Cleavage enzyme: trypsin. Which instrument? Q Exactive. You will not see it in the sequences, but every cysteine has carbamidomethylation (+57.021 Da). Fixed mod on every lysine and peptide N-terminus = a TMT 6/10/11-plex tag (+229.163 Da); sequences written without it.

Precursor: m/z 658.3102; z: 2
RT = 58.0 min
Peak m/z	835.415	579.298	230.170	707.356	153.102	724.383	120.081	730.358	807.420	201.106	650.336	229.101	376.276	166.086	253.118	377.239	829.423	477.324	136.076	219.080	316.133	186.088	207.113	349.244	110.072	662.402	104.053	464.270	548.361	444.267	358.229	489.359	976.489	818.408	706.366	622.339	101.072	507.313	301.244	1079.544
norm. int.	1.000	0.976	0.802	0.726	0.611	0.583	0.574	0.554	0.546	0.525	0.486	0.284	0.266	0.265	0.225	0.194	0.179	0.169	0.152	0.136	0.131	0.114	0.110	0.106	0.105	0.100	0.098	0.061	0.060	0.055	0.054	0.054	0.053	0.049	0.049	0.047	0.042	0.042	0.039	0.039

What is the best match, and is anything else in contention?
FSDAGQPMSF (confidence 99%)

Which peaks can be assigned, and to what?
166.09 [y1] | 253.12 [y2] | 377.24 [b1] | 464.27 [b2] | 579.30 [b3] | 650.34 [b4] | 707.36 [b5] | 835.42 [b6] | 349.24 [a1] | 622.34 [a4] | 807.42 [a6] | 186.09 [internal-GQ] | 201.11 [internal-PM-CO] | 219.08 [internal-MS] | 229.10 [internal-PM] | 316.13 [internal-PMS] | 101.07 [immonium Q] | 104.05 [immonium M] | 120.08 [immonium F] | 230.17 [cleaved tag]

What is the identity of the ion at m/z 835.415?
The ion b6 accounts for m/z 835.415: the first 6 residues (FSDAGQ), charge 1+.

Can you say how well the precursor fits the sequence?
A theoretical m/z of 658.3131 puts the error at -4.5 ppm.

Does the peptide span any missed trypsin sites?
Zero missed sites.

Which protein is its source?
Nucleosome assembly protein 1-like 1 isoform X1 (nap1l1, A0A8M2BJ06), residues 202 to 211.